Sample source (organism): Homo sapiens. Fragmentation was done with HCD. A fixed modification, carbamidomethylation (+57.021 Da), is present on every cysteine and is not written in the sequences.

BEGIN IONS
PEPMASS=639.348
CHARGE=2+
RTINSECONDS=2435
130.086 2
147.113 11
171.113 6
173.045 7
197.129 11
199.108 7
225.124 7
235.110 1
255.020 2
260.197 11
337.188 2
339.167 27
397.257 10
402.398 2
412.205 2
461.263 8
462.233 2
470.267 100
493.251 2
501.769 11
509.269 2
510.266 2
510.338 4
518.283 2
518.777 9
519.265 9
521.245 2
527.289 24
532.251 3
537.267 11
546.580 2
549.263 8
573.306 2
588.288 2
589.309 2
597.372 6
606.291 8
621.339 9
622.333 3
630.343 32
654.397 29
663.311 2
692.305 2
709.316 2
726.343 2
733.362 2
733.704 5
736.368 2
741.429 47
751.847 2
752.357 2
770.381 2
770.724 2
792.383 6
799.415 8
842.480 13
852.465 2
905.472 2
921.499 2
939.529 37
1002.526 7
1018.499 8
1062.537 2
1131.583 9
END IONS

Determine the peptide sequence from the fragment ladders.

The uncharged mass of the precursor at m/z 639.348 (2+) is 1276.681 Da.

Take water plus a proton (19.018) as the start and read the y series from the C-terminus:
y1 147.113: +128.095 = K
y2 260.197: +113.084 = L/I
y3 397.257: +137.060 = H
y4 510.338: +113.081 = L/I
y5 597.372: +87.034 = S
y6 654.397: +57.025 = G
y7 741.429: +87.032 = S
y8 842.480: +101.051 = T
y9 939.529: +97.049 = P
Last y -> MH+ (whole peptide): 338.16 = an open gap

b series, N-terminal end first, starting from the mass of a proton (1.007):
b(n) 225.124: +224.117 = an open gap
b(n) 339.167: +114.043 = N
b(n) 537.267: +198.100 = possibly P + T
b(n) 1018.499: +481.232 = an open gap
b(n) 1131.583: +113.084 = L/I
Taking water and the last b ion from MH+ leaves 128.10 = K

Putting the steps together: [gap 224.117]NPTSGSLHLK. This is not a full sequence. L is written for L/I.

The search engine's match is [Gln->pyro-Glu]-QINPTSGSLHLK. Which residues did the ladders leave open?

The gap of 224.117 is [Gln->pyro-Glu]-QI, calculated 224.116.
Its calculated mass is 1276.678 Da, and the precursor gives 1276.681.

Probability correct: 99%
Ions assigned:
y1	147.11
y2	260.20
y3	397.26
y4	510.34
y5	597.37
y6	654.40
y7	741.43
y8	842.48
y9	939.53
y9^2+	470.27
y10^2+	527.29
b2	225.12
b3	339.17
b5	537.27
b10	1018.50
b11	1131.58
y1-17	130.09
y9-18^2+	461.26
y10-18^2+	518.28
y10-17^2+	518.78
b6-18	606.29
b7-18	663.31
a2	197.13
precursor-18^2+	630.34
PT-28 internal	171.11
PT internal	199.11